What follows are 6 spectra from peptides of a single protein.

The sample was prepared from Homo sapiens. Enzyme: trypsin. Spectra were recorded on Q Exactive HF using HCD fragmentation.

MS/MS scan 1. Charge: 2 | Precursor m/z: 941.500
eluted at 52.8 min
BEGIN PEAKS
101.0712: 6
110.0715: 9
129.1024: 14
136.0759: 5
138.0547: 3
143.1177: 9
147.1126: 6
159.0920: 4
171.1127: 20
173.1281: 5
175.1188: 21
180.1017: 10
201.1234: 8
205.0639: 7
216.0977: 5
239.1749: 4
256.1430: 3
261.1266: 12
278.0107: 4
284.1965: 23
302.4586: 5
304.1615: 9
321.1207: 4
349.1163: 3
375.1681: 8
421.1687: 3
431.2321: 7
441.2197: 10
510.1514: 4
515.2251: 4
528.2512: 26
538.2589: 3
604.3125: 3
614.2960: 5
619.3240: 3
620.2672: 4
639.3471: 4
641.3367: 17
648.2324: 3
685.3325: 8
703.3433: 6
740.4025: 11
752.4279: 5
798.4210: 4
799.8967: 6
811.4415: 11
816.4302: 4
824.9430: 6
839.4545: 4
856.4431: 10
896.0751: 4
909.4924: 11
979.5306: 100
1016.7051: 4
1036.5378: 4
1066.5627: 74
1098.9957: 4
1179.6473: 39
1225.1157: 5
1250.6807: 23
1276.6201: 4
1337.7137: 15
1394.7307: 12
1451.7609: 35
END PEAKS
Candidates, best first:
#1 AVLM[Oxidation]GGSALSPAAVISHER: almost certain
Peak annotations: y9 = 979.53, y10 = 1066.56, y11 = 1179.65, y15 = 1451.76, y4 = 528.25, b3 = 284.20, y12 = 1250.68, y1 = 175.12, b2 = 171.11, y5 = 641.34, y13 = 1337.71, y14 = 1394.73, internal-LM[Oxidation] = 261.13, precursor-CH4SO^2 = 909.49, y7 = 811.44, y6 = 740.40, y3 = 441.22, y17^2 = 856.44, y2 = 304.16, a2 = 143.12, immonium H = 110.07, internal-LS = 201.12, b8-H2O = 685.33, internal-LM[Oxidation]GG = 375.17, b4 = 431.23, internal-M[Oxidation]G = 205.06, b8 = 703.34, y16^2 = 799.90, internal-GSA = 216.10, internal-LS-CO = 173.13, b7-H2O = 614.30, b9-CH4SO = 752.43, b8-CH4SO = 639.35, b9-H2O = 798.42, b9 = 816.43, internal-M[Oxidation]GGS = 349.12

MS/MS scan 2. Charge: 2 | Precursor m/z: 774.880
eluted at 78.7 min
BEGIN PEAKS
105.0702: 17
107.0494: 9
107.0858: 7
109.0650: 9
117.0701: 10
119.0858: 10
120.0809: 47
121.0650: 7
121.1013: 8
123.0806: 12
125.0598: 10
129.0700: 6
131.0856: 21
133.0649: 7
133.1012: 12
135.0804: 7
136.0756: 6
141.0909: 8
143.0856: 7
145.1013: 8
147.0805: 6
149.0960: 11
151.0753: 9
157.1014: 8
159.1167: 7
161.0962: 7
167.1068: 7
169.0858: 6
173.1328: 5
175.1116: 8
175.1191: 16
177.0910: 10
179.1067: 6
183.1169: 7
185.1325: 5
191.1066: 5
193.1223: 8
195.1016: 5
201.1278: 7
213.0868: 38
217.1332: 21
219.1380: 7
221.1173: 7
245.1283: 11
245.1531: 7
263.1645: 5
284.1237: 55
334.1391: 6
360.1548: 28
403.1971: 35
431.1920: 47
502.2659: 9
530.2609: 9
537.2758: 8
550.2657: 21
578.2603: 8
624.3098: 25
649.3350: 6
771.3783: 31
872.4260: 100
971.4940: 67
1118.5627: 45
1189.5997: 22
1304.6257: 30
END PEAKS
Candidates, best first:
#1 FPDAFVTFSSFQR: almost certain
Peak annotations: y7 = 872.43, y8 = 971.49, internal-PDA = 284.12, immonium F = 120.08, b4 = 431.19, y9 = 1118.56, internal-PD = 213.09, a4 = 403.20, y6 = 771.38, y11 = 1304.63, b3 = 360.15, y5 = 624.31, y10 = 1189.60, a5 = 550.27, a2 = 217.13, y1 = 175.12, b2 = 245.13, internal-PDAFV = 530.26, b5 = 578.26, y4 = 537.28, internal-DAF = 334.14

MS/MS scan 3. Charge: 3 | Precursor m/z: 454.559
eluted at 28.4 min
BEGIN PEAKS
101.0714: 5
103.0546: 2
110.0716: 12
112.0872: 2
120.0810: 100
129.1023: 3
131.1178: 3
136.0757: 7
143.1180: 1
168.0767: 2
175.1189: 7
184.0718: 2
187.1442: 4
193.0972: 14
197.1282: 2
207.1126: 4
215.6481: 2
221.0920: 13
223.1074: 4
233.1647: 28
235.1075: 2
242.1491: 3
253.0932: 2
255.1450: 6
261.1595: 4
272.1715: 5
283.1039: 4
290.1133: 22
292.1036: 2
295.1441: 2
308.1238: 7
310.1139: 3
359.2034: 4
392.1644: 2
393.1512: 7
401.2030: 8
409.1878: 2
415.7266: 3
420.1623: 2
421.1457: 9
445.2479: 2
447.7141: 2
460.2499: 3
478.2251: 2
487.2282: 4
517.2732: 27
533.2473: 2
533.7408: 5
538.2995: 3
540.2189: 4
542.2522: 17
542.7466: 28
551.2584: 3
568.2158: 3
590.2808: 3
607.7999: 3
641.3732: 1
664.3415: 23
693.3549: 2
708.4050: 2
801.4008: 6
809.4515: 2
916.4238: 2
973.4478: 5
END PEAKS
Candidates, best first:
#1 FLQGDHFGTSPR: almost certain
Peak annotations: immonium F = 120.08, y10-NH3^2 = 542.75, a2 = 233.16, y5 = 517.27, y6 = 664.34, y10-H2O^2 = 542.25, immonium H = 110.07, y7^2 = 401.20, y1 = 175.12, y2-NH3 = 255.15, y7 = 801.40, immonium Q = 101.07, y2 = 272.17, y9 = 973.45, y9^2 = 487.23, b2 = 261.16, y3 = 359.20, y11^2 = 607.80, internal-GDH = 310.11, y4 = 460.25, y10^2 = 551.26, internal-LQ = 242.15, y9-H2O^2 = 478.23, immonium R-NH3 = 112.09, y8 = 916.42, internal-DH = 253.09

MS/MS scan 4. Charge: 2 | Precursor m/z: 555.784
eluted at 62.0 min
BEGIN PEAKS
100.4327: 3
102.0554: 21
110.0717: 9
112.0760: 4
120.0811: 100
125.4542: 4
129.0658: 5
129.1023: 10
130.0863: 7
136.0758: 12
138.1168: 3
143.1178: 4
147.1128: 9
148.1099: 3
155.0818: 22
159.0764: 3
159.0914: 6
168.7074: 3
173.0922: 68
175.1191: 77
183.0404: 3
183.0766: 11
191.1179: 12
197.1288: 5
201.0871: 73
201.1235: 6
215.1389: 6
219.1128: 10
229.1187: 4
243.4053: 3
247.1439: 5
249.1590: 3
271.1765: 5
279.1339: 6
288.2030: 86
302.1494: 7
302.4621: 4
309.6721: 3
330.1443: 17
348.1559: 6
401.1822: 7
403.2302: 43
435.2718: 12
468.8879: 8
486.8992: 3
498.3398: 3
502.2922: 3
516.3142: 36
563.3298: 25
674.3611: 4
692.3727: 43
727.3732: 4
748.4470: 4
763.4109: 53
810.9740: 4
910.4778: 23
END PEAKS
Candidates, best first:
#1 EAFAEQFLR: almost certain
Peak annotations: immonium F = 120.08, y2 = 288.20, y1 = 175.12, b2 = 201.09, a2 = 173.09, y6 = 763.41, y5 = 692.37, y4 = 563.33, y7 = 910.48, a1 = 102.06, b3-H2O = 330.14, y3 = 435.27, internal-AF-CO = 191.12, b2-H2O = 183.08, internal-AF = 219.11, b4-H2O = 401.18, b3 = 348.16, y2-NH3 = 271.18, y5-H2O = 674.36

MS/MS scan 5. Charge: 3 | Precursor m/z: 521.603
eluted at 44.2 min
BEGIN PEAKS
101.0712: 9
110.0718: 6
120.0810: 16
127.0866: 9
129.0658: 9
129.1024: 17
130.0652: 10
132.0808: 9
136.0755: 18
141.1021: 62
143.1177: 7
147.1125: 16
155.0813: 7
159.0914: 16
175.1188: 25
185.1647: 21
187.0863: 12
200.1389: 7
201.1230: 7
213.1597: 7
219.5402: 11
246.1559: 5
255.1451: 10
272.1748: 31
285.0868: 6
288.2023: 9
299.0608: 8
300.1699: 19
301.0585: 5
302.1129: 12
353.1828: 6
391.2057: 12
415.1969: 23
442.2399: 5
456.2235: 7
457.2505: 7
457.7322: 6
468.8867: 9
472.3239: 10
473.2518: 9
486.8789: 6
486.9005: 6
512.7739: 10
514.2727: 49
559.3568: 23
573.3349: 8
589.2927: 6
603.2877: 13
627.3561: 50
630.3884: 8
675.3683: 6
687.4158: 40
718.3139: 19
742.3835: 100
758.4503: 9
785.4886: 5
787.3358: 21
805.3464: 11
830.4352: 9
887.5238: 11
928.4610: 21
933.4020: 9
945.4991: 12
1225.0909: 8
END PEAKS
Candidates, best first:
#1 RFSPDDSAGASALLR: almost certain
Peak annotations: y7 = 687.42, y1 = 175.12, y5 = 559.36, b7-H2O = 787.34, b6 = 718.31, immonium F = 120.08, b5 = 603.29, b3 = 391.21, b7 = 805.35, y4 = 472.32, b9 = 933.40, y2 = 288.20, y8 = 758.45, y6 = 630.39

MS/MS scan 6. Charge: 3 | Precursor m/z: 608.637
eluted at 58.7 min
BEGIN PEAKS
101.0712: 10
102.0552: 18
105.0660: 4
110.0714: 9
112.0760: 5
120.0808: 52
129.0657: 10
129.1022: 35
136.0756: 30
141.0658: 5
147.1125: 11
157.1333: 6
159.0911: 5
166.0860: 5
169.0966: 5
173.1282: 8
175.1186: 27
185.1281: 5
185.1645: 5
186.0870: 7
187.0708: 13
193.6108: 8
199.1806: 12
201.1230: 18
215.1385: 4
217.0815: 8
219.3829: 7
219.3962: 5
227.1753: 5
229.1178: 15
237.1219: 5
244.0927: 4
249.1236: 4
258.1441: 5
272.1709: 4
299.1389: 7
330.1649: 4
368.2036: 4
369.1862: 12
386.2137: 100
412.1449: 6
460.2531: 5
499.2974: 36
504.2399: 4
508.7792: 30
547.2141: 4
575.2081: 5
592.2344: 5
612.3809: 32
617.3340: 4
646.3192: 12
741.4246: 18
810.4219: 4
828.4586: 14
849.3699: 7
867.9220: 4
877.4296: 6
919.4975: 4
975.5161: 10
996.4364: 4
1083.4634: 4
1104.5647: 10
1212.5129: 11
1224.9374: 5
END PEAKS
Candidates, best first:
#1 AGGENYKEFSELLPNR: almost certain
Peak annotations: y3 = 386.21, immonium F = 120.08, y4 = 499.30, y5 = 612.38, immonium Y = 136.08, y1 = 175.12, immonium E = 102.06, y6 = 741.42, y7 = 828.46, internal-GE = 187.07, y3-NH3 = 369.19, internal-LL-CO = 199.18, b11 = 1212.51, y8 = 975.52, a2 = 101.07, y9 = 1104.56, b2 = 129.07, internal-SE = 217.08, y3^2 = 193.61, b8 = 849.37, b3 = 186.09, b5-NH3 = 412.14, b6 = 592.23, internal-LL = 227.18, b6-NH3 = 575.21, internal-KE = 258.14, internal-SEL = 330.16, y3-H2O = 368.20, b9 = 996.44, y15-H2O^2 = 867.92, b10 = 1083.46, internal-EN = 244.09

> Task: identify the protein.
Thyroglobulin (TG, P01266).